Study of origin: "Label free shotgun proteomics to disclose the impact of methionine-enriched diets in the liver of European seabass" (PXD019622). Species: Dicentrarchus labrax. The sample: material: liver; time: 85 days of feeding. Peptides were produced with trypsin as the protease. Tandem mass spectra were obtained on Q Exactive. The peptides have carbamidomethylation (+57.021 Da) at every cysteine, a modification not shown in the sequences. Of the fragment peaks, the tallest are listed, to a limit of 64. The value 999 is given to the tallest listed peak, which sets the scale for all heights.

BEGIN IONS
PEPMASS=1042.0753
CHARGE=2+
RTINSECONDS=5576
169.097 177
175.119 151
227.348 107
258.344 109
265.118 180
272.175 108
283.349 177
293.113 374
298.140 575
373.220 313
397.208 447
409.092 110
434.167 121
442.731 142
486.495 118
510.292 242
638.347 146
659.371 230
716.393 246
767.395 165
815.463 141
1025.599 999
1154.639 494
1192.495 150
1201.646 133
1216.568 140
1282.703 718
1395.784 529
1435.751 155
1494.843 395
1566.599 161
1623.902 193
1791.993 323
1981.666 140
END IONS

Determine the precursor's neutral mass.
(m/z − 1.00728) × 2 = 2082.136 Da.

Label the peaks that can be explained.
175.119 is y1 +R, 373.220 is y3 +PT, 716.393 is y6 +LTE, 815.463 is y7 +V, 1025.599 is y9 +PL, 1154.639 is y10 +E, 1282.703 is y11 +Q, 1395.784 is y12 +I, 1494.843 is y13 +V, 1623.902 is y14 +E, 1791.993 is y16 +PA, 169.097 is int(PA), 298.140 is int(PAE), 397.208 is int(PAEV), 510.292 is int(PAEVI), 638.347 is int(PAEVIQ)

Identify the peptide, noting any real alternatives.
KYPAEVIQEPLVLTEPTR (confidence 0.99)

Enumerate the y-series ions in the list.
y1, y3, y6, y7, y9, y10, y11, y12, y13, y14 and y16.

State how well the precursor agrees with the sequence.
Theoretical m/z 1042.0753; mass error 0.0 ppm.